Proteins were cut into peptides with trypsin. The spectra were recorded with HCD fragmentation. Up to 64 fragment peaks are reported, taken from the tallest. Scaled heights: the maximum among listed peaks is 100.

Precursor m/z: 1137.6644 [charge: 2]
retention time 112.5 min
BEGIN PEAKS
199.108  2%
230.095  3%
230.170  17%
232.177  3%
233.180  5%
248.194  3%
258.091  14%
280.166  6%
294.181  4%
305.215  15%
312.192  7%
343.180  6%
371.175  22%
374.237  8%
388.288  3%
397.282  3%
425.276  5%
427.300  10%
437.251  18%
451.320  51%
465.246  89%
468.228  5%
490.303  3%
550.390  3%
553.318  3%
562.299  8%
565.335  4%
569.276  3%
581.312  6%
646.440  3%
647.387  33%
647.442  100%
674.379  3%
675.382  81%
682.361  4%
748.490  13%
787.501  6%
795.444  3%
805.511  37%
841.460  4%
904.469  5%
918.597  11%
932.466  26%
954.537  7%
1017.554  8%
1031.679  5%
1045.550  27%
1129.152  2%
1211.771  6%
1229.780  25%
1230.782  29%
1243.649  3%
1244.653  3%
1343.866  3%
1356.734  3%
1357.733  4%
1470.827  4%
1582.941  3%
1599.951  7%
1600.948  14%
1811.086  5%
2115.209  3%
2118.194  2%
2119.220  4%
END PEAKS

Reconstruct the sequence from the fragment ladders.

Precursor (2+) at m/z 1137.6644: neutral mass 2273.314 Da.

Reading from the C-terminal end, the y series starts at water plus a proton (19.018):
y1 451.320: +432.302 = K(+304.21)
y2 550.390: +99.070 = V
y3 647.442: +97.052 = P
y4 748.490: +101.048 = T
y5 805.511: +57.021 = G
y6 918.597: +113.086 = L/I
y7 1031.679: +113.082 = L/I
y9 1229.780: +198.101 = a mass that would fit P + T
y ion 1599.951: +370.171 = a gap of unknown composition
End of the y ladder to MH+: 674.37 = a gap of unknown composition

b series (read from the N-terminus; start 1.007, a proton):
b1 465.246: +464.239 = C(+57.02) with the terminal +304.21
b2 562.299: +97.053 = P
b3 675.382: +113.083 = L/I
b5 932.466: +257.084 = a mass that would fit C(+57.02) + P, or E + Q
b6 1045.550: +113.084 = L/I
b8 1243.649: +198.099 = a mass that would fit P + T
b9 1356.734: +113.085 = L/I

These singly charged ions give only part of the sequence: [TMTpro]-C[Carbamidomethyl]PL(257.084 Da)L(198.099 Da)LLGTPVK[TMTpro]. Each L may be isoleucine.

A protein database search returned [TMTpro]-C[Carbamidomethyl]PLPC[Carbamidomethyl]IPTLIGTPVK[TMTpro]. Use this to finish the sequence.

257.084 = PC[Carbamidomethyl] (calculated 257.083)
198.099 = PT (calculated 198.100)
The peptide's calculated mass is 2273.314 Da.

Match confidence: near certain, 99%
Annotated peaks:
internal-PT	199.108
internal-PC[Carbamidomethyl]-CO	230.095
internal-PC[Carbamidomethyl]	258.091
internal-IPT-H2O	294.181
tag ion	305.215
internal-IPT	312.192
internal-LPC[Carbamidomethyl]	371.175
internal-IPTL	425.276
a1	437.251
y1	451.320
b1	465.246
internal-PLPC[Carbamidomethyl]	468.228
y2	550.390
b2	562.299
internal-PC[Carbamidomethyl]IPT	569.276
internal-PLPC[Carbamidomethyl]I	581.312
a3	647.387
y3	647.442
b3	675.382
internal-PC[Carbamidomethyl]IPTL	682.361
y4	748.490
y5-H2O	787.501
y5	805.511
a5	904.469
y6	918.597
b5	932.466
a6	1017.554
y7	1031.679
b6	1045.550
precursor-NH3++	1129.152
y9-H2O	1211.771
y9	1229.780
y9 M+1	1230.782
b8	1243.649
b8 M+1	1244.653
b9	1356.734
b9 M+1	1357.733
y12	1599.951